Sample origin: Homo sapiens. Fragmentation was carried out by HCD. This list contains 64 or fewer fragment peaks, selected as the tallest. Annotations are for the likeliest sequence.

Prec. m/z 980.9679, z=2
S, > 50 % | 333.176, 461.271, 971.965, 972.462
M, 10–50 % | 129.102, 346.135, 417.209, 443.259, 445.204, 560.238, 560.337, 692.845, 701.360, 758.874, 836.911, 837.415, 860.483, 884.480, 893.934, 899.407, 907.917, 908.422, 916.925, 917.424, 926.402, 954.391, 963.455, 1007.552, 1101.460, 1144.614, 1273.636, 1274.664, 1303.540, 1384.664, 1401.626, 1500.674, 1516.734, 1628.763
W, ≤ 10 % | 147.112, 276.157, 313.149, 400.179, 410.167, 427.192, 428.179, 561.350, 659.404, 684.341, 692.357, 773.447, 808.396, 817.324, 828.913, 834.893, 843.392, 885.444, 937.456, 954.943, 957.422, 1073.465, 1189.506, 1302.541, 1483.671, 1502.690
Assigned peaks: 147.112 (y1); 276.157 (y2); 333.176 (y3); 461.271 (y4); 560.337 (y5); 659.404 (y6); 773.447 (y7); 860.483 (y8); 1007.552 (y9); 1144.614 (y10); 1273.636 (y11); 701.360 (y12++); 1516.734 (y13); 758.874 (y13++); 808.396 (y14++); 836.911 (y15++); 893.934 (y16++); 937.456 (y17++); 346.135 (b4); 445.204 (b5); 560.238 (b6); 817.324 (b8); 954.391 (b9); 1101.460 (b10); 1302.541 (b12); 1500.674 (b14); 1628.763 (b15); 843.392 (b16++); 907.917 (b17++); 129.102 (y1-H2O); 443.259 (y4-H2O); 1384.664 (y12-NH3); 692.357 (y12-H2O++); 692.845 (y12-NH3++); 427.192 (b5-H2O); 428.179 (b5-NH3); 834.893 (b16-NH3++); 899.407 (b17-NH3++); 417.209 (a5); 1073.465 (a10); 971.965 (precursor-H2O++); 972.462 (precursor-NH3++); 400.179 (GVDQ internal); 837.415 (y15++ M+1); 908.422 (b17++ M+1); 1303.540 (b12 M+1)
Putative peptide: SSNGVDQEHFSNVVKGEK 99%
Precursor mass error: -3.8 ppm; Matched intensity: 83%; Bond coverage: 17 of 17; From protein: Tropomodulin-3 (TMOD3, Q9NYL9); Precursor neutral mass: 1959.921 Da; Residues the ladder does not order: none